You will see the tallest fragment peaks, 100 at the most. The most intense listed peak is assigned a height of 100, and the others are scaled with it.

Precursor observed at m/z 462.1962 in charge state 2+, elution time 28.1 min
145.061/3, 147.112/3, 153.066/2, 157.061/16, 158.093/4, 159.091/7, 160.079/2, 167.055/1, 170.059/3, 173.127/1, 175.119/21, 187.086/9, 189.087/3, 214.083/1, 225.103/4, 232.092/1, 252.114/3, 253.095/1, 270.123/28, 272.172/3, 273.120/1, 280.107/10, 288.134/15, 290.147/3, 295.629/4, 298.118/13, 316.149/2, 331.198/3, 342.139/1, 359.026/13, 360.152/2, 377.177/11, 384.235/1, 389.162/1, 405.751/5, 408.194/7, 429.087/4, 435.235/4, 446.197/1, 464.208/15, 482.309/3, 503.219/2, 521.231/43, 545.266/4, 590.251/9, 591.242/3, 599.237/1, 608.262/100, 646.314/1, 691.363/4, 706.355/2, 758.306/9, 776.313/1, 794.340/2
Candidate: EWSGSSDR, almost certain
Mods: none | Calculated monoisotopic mass: 922.3781 Da | Bond coverage: 7 of 7 | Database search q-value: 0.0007 | Precursor neutral mass: 922.378 Da | Order not shown by the fragments: none
Peak assignments:
y6: 608.26
y5: 521.23
y1: 175.12
y4: 464.21
a2: 288.13
b2-18: 298.12
y3: 377.18
y6-18: 590.25
immonium W: 159.09
y6-18^2: 295.63
y1-17: 158.09
int SG: 145.06
y5-18^2: 252.11
y6-17: 591.24
y2: 290.15
y3-17: 360.15
y7: 794.34
y5-18: 503.22
y7-17^2: 389.16
y4-18: 446.20
int SGS-18: 214.08
int SGS: 232.09
y2-17: 273.12

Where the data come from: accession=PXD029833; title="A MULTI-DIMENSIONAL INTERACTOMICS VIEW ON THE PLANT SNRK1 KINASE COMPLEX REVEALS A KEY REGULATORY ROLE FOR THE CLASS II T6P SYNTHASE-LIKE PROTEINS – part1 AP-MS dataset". Source organism: Arabidopsis thaliana. Peptides were generated by digestion with trypsin.